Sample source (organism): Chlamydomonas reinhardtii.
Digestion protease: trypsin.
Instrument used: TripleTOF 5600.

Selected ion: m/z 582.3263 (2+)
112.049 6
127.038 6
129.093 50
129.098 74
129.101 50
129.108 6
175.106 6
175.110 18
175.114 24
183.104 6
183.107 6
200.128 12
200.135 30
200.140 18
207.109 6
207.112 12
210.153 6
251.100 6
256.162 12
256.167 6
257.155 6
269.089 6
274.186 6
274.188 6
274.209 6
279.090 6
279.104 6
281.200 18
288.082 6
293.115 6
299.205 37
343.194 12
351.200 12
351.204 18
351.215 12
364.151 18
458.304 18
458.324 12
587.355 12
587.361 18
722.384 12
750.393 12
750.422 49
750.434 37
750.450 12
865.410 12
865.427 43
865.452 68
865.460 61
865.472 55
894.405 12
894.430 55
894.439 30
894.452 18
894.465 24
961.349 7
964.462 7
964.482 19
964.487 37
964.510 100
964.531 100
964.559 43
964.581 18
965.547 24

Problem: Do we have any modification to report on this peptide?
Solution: No modifications to list.

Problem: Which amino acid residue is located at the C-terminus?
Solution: Arginine (R).

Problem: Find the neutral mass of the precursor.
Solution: M = (m/z − 1.00728) × 2 = 1162.638 Da.

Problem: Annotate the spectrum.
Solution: 274.188 y2, 458.304 y4, 587.355 y5, 750.422 y6, 865.452 y7, 964.510 y8, 200.140 b2, 299.205 b3, 281.200 b3-H2O, 364.151 int(YEA)

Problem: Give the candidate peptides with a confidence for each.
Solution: AKVDYEAIVR
Confidence in the match: 99%
Could also be: nothing close

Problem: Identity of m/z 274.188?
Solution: m/z 274.188 is assigned as y2, that is, the last 2 residues (VR), charge 1+.

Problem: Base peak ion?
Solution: Identity of m/z 964.510: y8 - the last 8 residues (VDYEAIVR), charge 1+.

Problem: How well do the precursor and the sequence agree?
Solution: Calc. m/z 582.3246, error +2.9 ppm.